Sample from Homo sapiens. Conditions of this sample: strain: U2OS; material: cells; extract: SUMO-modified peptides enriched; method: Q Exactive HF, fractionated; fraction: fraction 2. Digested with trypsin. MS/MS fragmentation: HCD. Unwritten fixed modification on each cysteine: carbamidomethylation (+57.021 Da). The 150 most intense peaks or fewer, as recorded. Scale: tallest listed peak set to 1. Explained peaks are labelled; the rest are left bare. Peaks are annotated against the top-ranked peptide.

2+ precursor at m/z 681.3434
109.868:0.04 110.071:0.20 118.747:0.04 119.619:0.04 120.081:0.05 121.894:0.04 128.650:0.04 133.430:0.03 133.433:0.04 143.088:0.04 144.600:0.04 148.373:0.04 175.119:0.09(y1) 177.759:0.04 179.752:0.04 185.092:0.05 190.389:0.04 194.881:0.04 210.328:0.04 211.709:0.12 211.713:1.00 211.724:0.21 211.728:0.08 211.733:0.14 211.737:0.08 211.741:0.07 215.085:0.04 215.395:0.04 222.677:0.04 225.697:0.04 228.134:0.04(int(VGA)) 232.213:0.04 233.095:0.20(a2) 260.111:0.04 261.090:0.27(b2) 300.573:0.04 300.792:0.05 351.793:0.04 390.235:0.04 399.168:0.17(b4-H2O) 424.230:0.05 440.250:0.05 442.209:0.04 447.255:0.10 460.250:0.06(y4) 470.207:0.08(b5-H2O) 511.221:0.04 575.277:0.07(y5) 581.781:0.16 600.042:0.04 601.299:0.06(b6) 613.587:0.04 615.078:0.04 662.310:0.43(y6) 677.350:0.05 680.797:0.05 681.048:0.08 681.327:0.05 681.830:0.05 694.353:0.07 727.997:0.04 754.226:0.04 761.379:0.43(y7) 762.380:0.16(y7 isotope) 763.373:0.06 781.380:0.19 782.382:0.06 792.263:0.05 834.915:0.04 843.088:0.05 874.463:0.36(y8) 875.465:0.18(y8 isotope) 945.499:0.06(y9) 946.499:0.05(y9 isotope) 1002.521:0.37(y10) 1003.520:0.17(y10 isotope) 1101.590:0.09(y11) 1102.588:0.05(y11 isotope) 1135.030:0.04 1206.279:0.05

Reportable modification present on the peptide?
No, nothing to report.

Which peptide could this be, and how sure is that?
1. EMVGALVSDGLDR, firm, 99%

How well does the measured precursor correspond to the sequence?
We calculate m/z 681.3401, so the error is +4.8 ppm.

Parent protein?
Chromodomain-helicase-DNA-binding protein 3 (CHD3, Q12873), residues 1975 to 1987.